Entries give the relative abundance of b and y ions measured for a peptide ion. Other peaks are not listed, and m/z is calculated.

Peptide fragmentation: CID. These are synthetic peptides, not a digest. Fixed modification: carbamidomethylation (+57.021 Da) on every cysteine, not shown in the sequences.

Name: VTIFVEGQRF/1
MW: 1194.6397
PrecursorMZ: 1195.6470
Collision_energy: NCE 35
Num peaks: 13
450.246 3 y3
461.276 10 b4
507.267 100 y4
560.344 5 b5
636.310 4 y5
689.387 5 b6
735.378 9 y6
746.408 2 b7
874.467 4 b8
882.447 12 y7
995.531 12 y8
1030.568 71 b9
1096.579 2 y9

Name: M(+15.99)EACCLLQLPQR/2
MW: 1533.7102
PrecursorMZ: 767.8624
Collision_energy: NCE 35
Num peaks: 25
277.085 4 b2
303.178 2 y2
348.122 5 b3
400.230 100 y3
434.274 2 y7++
508.153 7 b4
513.314 65 y4
514.289 15 y8++
594.305 5 y9++
629.823 3 y10++
641.373 35 y5
668.184 8 b5
694.345 4 y11++
754.457 26 y6
781.268 4 b6
867.541 8 y7
894.352 20 b7
1022.410 32 b8
1027.572 13 y8
1135.495 73 b9
1187.602 10 y9
1232.547 2 b10
1258.640 7 y10
1360.606 3 b11
1387.682 1 y11

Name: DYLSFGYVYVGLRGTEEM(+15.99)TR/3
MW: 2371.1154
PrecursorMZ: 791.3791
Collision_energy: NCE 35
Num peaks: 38
276.167 1 y2
279.098 11 b2
341.147 1 y5++
392.182 7 b3
420.182 1 y7++
423.202 1 y3
479.214 6 b4
498.232 2 y8++
552.245 2 y4
554.774 2 y9++
583.285 9 y10++
626.282 4 b5
632.819 5 y11++
681.287 1 y5
683.304 2 b6
714.351 10 y12++
763.885 14 y13++
767.390 5 b13++
782.335 7 y6
839.356 4 y7
845.417 14 y14++
846.367 4 b7
846.425 4 b15++
873.928 63 y15++
945.435 3 b8
947.462 43 y16++
975.468 1 b17++
990.978 100 y17++
995.457 3 y8
1048.985 18 b18++
1108.499 1 b9
1108.542 1 y9
1129.052 1 y19++
1165.563 1 y10
1207.567 2 b10
1264.589 2 b11
1264.631 2 y11
1377.672 1 b12

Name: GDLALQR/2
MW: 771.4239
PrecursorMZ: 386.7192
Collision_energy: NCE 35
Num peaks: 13
173.056 7 b2
175.119 14 y1
244.153 1 y4++
286.140 33 b3
300.695 42 y5++
303.178 30 y2
357.177 44 b4
358.208 6 y6++
416.262 100 y3
470.261 21 b5
487.299 63 y4
598.320 12 b6
600.383 19 y5

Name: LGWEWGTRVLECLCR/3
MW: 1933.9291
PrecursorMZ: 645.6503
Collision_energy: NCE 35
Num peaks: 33
304.636 1 y4++
335.150 6 y2
357.192 8 b3
369.157 2 y5++
425.699 2 y6++
448.234 6 y3
475.233 2 y7++
486.235 14 b4
493.746 19 b8++
543.280 25 b9++
553.284 5 y8++
599.822 29 b10++
603.808 7 y9++
608.264 19 y4
632.318 57 y10++
664.343 7 b11++
672.314 9 b5
725.358 100 y11++
729.336 3 b6
737.307 31 y5
744.359 8 b12++
789.879 53 y12++
800.901 5 b13++
830.383 1 b7
850.391 18 y6
882.919 32 y13++
911.430 39 y14++
949.459 6 y7
986.484 1 b8
1085.553 6 b9
1198.637 2 b10
1327.679 1 b11
1487.710 1 b12

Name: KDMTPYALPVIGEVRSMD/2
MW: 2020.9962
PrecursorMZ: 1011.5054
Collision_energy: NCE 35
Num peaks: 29
352.117 1 y3
375.170 4 b3
476.217 18 b4
503.255 1 y9++
508.218 8 y4
509.257 3 b9++
558.792 1 b10++
573.270 3 b5
607.287 34 y5
608.324 11 y11++
615.334 3 b11++
708.366 3 b13++
725.374 3 y13++
736.329 16 y6
736.333 16 b6
757.900 5 b14++
773.900 11 y14++
793.351 54 y7
807.371 28 b7
824.424 11 y15++
835.950 14 b15++
879.466 43 b16++
889.944 6 y16++
906.435 29 y8
920.455 100 b8
944.987 53 b17++
947.458 8 y17++
1005.503 4 y9
1017.507 1 b9

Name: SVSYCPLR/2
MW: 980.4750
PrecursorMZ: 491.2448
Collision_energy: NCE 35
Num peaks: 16
175.119 2 y1
187.108 20 b2
273.147 1 y4++
274.140 5 b3
288.203 1 y2
354.679 1 y5++
385.256 13 y3
398.195 35 y6++
437.203 2 b4
545.286 19 y4
597.234 4 b5
694.286 1 b6
708.350 11 y5
795.382 100 y6
807.371 2 b7
894.450 1 y7

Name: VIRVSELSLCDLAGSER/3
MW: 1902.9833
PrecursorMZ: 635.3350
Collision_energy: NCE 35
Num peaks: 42
185.134 3 b3++
213.160 3 b2
260.130 3 y5++
278.184 2 b5++
304.162 5 y2
342.706 2 b6++
369.261 4 b3
374.185 1 y7++
391.194 17 y3
399.248 4 b7++
442.764 2 b8++
448.215 100 y4
454.201 16 y8++
468.329 3 b4
499.306 11 b9++
510.743 15 y9++
519.252 55 y5
554.259 9 y10++
555.361 7 b5
579.321 19 b10++
610.801 5 y11++
636.834 1 b11++
675.322 3 y12++
684.404 17 b6
693.376 52 b12++
718.838 5 y13++
728.895 69 b13++
747.363 20 y7
757.406 12 b14++
797.488 13 b7
800.922 5 b15++
846.423 8 y15++
865.443 10 b16++
884.520 12 b8
902.965 3 y16++
907.394 17 y8
997.604 12 b9
1020.478 6 y9
1107.510 3 y10
1157.635 1 b10
1220.594 1 y11
1272.662 1 b11

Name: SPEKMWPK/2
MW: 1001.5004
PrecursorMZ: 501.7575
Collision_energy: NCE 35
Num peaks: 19
147.113 6 y1
185.092 14 b2
244.166 61 y2
281.146 1 y4++
287.139 1 b5++
314.135 21 b3
345.194 4 y5++
409.715 24 y6++
428.705 13 b7++
430.245 42 y3
442.230 18 b4
458.241 100 y7++
561.285 54 y4
573.270 22 b5
689.380 83 y5
759.349 97 b6
818.423 52 y6
856.402 17 b7
915.476 3 y7

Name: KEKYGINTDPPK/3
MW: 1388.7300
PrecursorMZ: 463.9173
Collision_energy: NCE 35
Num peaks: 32
147.113 1 y1
171.113 1 y3++
228.626 1 y4++
244.166 2 y2
258.145 1 b2
275.155 1 b4++
336.172 1 y6++
341.218 69 y3
360.208 1 b6++
386.240 1 b3
417.229 1 b7++
421.224 1 y8++
456.245 1 y4
467.753 1 b8++
502.756 1 y9++
525.267 100 b9++
549.303 1 b4
557.293 1 y5
566.803 1 y10++
573.793 1 b10++
606.325 1 b5
622.320 1 b11++
631.325 3 y11++
671.336 1 y6
719.409 1 b6
784.420 1 y7
833.452 1 b7
841.441 1 y8
934.499 1 b8
1004.505 1 y9
1049.526 1 b9
1146.579 1 b10

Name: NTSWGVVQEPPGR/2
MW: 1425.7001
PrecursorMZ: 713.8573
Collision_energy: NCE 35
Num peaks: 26
216.098 3 b2
232.140 1 y2
303.130 1 b3
329.193 3 y3
426.246 100 y4
469.756 2 y9++
489.209 2 b4
546.231 2 b5
555.289 23 y5
562.796 7 y10++
606.312 12 y11++
645.299 10 b6
656.836 5 y12++
683.347 33 y6
744.367 7 b7
782.416 36 y7
872.426 12 b8
881.484 6 y8
938.505 23 y9
1001.469 68 b9
1098.521 4 b10
1124.585 12 y10
1195.574 1 b11
1211.617 3 y11
1252.596 1 b12
1312.664 1 y12

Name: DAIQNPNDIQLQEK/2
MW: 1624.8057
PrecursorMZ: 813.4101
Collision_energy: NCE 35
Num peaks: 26
276.155 5 y2
300.155 9 b3
404.214 10 y3
428.214 7 b4
437.237 1 y7++
494.259 1 y8++
517.298 18 y4
542.257 26 b5
599.807 2 y10++
639.310 1 b6
645.357 28 y5
753.353 2 b7
755.897 1 y13++
758.441 11 y6
868.380 4 b8
873.468 5 y7
981.464 13 b9
987.511 4 y8
1084.563 100 y9
1109.522 8 b10
1198.606 52 y10
1222.606 10 b11
1326.665 6 y11
1350.665 7 b12
1439.749 1 y12
1479.707 4 b13

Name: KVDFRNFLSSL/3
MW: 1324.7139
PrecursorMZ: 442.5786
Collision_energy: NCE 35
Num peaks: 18
132.102 13 y1
219.134 28 y2
228.171 1 b2
245.637 1 b4++
306.166 23 y3
343.198 20 b3
380.709 2 b6++
418.735 1 y7++
492.269 5 y8++
549.783 1 y9++
566.318 1 y5
597.817 100 b10++
646.367 1 b5
680.361 1 y6
760.410 1 b6
836.462 1 y7
1020.562 1 b8
1107.595 1 b9

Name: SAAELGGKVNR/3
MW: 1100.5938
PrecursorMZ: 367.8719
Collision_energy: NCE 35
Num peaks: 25
159.076 10 b2
175.119 1 y1
230.114 1 b3
258.666 1 y4++
287.177 1 y5++
289.162 1 y2
315.688 2 y6++
357.693 1 b8++
359.156 1 b4
372.230 1 y7++
388.230 1 y3
407.227 1 b9++
436.751 4 y8++
464.248 1 b10++
472.240 100 b5
472.270 100 y9++
507.788 5 y10++
516.325 1 y4
529.262 1 b6
573.347 1 y5
586.283 1 b7
630.368 1 y6
714.378 1 b8
743.452 1 y7
872.495 1 y8